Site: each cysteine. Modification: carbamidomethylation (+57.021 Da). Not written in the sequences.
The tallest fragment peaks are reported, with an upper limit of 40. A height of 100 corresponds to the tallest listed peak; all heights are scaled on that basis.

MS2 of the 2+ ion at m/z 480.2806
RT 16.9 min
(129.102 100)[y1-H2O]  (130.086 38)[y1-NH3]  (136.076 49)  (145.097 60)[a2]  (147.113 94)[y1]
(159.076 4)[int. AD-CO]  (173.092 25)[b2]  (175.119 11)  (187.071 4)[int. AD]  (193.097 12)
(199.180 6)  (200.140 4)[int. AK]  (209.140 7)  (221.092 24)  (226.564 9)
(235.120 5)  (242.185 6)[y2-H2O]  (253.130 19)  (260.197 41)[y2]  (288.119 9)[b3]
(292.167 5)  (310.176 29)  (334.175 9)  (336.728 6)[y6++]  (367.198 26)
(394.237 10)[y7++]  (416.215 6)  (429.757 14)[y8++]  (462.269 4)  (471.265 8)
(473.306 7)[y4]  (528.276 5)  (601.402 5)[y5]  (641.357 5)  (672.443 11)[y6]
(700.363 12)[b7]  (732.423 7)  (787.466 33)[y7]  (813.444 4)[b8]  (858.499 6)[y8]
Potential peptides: {"TADAKNVLK": "99%"}
Modified residues: none
Elemental formula: C41H74N12O14
Calculated monoisotopic mass: 958.5447 Da
Bonds covered: 7 of 8
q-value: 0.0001
Species: Fervidobacterium pennivorans

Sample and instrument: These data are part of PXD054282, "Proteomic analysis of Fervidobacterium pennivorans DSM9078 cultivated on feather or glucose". The material is from Fervidobacterium pennivorans DSM 9078. The peptides come from proteins digested with trypsin. The mass spectrometer was Orbitrap Exploris 480.